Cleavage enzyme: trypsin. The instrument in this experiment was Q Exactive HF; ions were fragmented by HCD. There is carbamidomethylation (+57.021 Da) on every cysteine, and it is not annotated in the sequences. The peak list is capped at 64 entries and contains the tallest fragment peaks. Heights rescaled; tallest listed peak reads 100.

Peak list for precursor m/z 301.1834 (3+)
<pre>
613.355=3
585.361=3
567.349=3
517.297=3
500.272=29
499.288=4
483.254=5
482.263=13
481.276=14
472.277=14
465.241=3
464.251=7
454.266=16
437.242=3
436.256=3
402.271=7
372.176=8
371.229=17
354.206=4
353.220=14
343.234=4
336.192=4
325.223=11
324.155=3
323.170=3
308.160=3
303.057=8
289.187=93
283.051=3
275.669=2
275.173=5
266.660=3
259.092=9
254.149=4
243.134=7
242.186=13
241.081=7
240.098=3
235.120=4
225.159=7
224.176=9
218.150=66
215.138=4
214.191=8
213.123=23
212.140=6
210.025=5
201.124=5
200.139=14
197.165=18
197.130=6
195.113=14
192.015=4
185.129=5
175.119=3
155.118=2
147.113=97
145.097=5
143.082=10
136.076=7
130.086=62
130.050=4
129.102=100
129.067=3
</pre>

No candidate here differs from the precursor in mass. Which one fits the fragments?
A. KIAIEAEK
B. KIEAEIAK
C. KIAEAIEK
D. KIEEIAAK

D. b and y ion matches: 2 for A, 4 for B, 2 for C and 9 for D.

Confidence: confident
Fragment ions:
147.113,y1
218.150,y2
289.187,y3
145.097,y3^2
402.271,y4
242.186,b2
371.229,b3
500.272,b4
613.355,b5
129.102,y1-H2O
130.086,y1-NH3
200.139,y2-H2O
201.124,y2-NH3
224.176,b2-H2O
225.159,b2-NH3
353.220,b3-H2O
354.206,b3-NH3
482.263,b4-H2O
214.191,a2
343.234,a3
472.277,a4
585.361,a5
143.082,int. AA
185.129,int. IA
215.138,int. IE-CO
241.081,int. EE-H2O
243.134,int. IE
259.092,int. EE
372.176,int. IEE